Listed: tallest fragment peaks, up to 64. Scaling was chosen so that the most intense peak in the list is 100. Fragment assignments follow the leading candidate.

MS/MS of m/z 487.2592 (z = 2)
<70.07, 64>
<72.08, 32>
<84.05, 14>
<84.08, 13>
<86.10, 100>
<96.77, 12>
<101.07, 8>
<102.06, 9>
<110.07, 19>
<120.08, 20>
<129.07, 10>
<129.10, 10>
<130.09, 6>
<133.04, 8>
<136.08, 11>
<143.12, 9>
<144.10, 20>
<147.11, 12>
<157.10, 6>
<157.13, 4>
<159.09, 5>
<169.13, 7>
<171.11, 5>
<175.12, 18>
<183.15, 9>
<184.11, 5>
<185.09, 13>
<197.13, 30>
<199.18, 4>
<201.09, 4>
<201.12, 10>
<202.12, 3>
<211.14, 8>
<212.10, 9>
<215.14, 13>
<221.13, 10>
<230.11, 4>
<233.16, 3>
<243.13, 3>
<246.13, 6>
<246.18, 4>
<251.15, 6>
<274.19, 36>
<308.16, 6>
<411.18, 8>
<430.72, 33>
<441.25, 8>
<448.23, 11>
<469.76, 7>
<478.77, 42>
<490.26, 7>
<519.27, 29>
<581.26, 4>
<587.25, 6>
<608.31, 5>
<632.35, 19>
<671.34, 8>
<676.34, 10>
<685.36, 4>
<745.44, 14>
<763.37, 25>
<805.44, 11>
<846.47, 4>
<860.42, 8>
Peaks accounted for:
175.12	y1
274.19	y2
490.26	y4
676.34	y5
763.37	y6
860.42	y7
430.72	y7^2
211.14	b2
183.15	a2
157.10	internal PS-CO
185.09	internal PS
587.25	internal PSWTD
70.07	P immonium
72.08	V immonium
86.10	L/I immonium
159.09	W immonium
First choice: LPSWTDVR, probability 0.99
Mods: none
Molecular formula: C44H68N12O13
Monoisotopic mass: 972.5029 Da
Bonds covered: 6 of 7
Measured neutral mass: 972.504 Da

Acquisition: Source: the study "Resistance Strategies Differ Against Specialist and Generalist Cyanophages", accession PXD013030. Sample conditions: organism: Synechococcus; treatment: cyanophage infection. Protein cleavage by trypsin. Fragmentation by HCD; spectra measured on Q Exactive.